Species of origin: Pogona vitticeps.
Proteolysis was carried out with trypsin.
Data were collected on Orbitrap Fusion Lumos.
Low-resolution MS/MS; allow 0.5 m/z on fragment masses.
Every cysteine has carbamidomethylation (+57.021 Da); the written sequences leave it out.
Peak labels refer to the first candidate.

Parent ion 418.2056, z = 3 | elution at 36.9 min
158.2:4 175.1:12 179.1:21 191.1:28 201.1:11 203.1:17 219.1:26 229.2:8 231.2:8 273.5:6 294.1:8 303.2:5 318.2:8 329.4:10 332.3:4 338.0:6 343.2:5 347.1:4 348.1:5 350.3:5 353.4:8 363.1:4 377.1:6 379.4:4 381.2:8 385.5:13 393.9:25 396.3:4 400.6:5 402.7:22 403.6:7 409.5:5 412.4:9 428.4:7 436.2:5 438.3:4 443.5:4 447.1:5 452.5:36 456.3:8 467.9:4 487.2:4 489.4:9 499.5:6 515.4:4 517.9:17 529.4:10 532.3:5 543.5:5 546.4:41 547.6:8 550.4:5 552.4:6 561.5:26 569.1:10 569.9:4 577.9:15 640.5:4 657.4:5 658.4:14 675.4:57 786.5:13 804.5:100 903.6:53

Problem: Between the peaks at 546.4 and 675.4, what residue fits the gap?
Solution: The residue matching the gap of 129.0 is glutamate (E), residue mass 129.0.

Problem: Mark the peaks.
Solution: {"175.1": "y1 +R", "303.2": "y2 +K", "489.4": "y4 +SV", "546.4": "y5 +G", "675.4": "y6 +E", "804.5": "y7 +E", "402.7": "y7 2+", "903.6": "y8 +V", "452.5": "y8 2+", "517.9": "y9 2+ +M", "561.5": "y10 2+ +S", "219.1": "b2 +MS", "350.3": "b3 +M", "158.2": "y1-NH3", "657.4": "y6-H2O", "658.4": "y6-NH3", "329.4": "y6-H2O 2+", "786.5": "y7-H2O", "393.9": "y7-H2O 2+", "201.1": "b2-H2O", "191.1": "a2", "412.4": "precursor-H2O 3+", "547.6": "y5 M+1"}

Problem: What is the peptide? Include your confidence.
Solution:
1) MSMVEEGSVKR, 99%

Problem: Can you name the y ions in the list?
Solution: y1, y2, y4, y5, y6, y7, y8, y9 and y10.

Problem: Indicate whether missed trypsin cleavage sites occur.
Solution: After K10; 1 in total.